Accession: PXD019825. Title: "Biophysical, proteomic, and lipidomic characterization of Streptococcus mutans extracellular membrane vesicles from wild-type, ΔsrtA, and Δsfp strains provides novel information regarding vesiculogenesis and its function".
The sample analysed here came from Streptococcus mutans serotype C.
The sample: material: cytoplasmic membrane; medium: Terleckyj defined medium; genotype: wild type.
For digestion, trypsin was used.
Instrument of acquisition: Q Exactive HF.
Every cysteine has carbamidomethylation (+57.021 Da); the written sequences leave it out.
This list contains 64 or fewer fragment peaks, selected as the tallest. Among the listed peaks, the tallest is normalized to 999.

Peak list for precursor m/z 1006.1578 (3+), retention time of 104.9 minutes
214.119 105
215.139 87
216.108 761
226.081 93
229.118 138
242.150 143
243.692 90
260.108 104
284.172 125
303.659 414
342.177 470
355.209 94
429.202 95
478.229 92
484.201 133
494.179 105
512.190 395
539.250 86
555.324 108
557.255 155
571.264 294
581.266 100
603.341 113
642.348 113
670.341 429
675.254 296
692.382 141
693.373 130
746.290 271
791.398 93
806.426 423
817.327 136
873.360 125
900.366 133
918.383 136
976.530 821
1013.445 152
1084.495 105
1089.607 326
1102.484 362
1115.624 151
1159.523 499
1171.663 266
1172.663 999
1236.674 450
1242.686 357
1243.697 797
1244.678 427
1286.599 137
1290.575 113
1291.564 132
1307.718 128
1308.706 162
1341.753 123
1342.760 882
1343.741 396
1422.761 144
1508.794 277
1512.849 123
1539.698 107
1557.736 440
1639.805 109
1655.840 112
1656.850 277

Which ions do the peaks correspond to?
{"284.172": "y2", "355.209": "y3", "555.324": "y5", "692.382": "y6", "806.426": "y7", "976.530": "y9", "1089.607": "y10", "1236.674": "y11", "1307.718": "y12", "1508.794": "y14", "512.190": "b4", "675.254": "b5", "746.290": "b6", "817.327": "b7", "918.383": "b8", "1159.523": "b11", "226.081": "b2-H2O", "494.179": "b4-H2O", "900.366": "b8-H2O", "1013.445": "b9-H2O", "1084.495": "b10-H2O", "571.264": "b11-H2O^2", "242.150": "int(LAG)", "260.108": "int(AGM)"}

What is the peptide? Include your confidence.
{"ENMHYAATLAGMAFSNAFLGINHSLAHK": "very high"}

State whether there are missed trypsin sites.
It has none.

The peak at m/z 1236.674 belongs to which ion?
Ion: y11. m/z: 1236.674. Corresponds to the last 11 residues (FLGINHSLAHK), charge 1+.

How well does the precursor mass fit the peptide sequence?
Theoretical m/z 1006.1567; mass error +1.1 ppm.

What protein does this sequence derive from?
Aldehyde-alcohol dehydrogenase (adhE, A0AAX1K2M4), residues 730 to 757.